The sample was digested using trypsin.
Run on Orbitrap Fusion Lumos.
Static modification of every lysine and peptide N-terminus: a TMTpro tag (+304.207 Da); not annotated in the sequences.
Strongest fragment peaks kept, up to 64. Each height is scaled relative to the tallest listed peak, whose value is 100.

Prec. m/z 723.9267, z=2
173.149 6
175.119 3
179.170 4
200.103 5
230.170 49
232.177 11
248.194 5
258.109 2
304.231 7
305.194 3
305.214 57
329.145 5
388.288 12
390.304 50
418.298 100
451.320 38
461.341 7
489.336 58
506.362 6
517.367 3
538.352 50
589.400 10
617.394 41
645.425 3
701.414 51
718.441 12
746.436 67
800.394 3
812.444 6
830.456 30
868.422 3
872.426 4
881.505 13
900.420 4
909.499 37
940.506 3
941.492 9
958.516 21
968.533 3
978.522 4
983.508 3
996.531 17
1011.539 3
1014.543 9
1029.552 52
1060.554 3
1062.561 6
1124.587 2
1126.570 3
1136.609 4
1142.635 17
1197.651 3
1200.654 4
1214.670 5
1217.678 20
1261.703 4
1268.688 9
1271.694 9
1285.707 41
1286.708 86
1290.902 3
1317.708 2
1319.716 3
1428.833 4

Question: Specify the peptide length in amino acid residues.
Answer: The peptide is 7 residues long.

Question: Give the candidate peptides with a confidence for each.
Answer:
1. LAQEYSK	99%

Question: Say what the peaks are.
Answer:
b1	418.298
b4	746.436
b2	489.336
whole tag	305.214
y6	1029.552
y3	701.414
y2	538.352
a1	390.304
b3	617.394
y1	451.320
b5	909.499
y4	830.456
y5	958.516
b6	996.531
a5	881.505
a4	718.441
a3	589.400
y5-NH3	941.492
a2	461.341
y4-H2O	812.444
int AQE	329.145
int AQ	200.103
b6-H2O	978.522
y5-H2O	940.506
a6	968.533
y6-H2O	1011.539
int QE	258.109

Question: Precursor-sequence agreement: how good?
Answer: Calculated m/z 723.9260 implies an error of +0.9 ppm.

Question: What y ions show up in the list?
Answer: y1, y2, y3, y4, y5 and y6.

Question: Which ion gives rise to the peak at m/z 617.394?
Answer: Assignment for m/z 617.394: b3, i.e. the first 3 residues (LAQ), charge 1+.

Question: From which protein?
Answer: Protein phosphatase 1 regulatory subunit 21 (Ppp1r21, Q3TDD9), residues 13 to 19.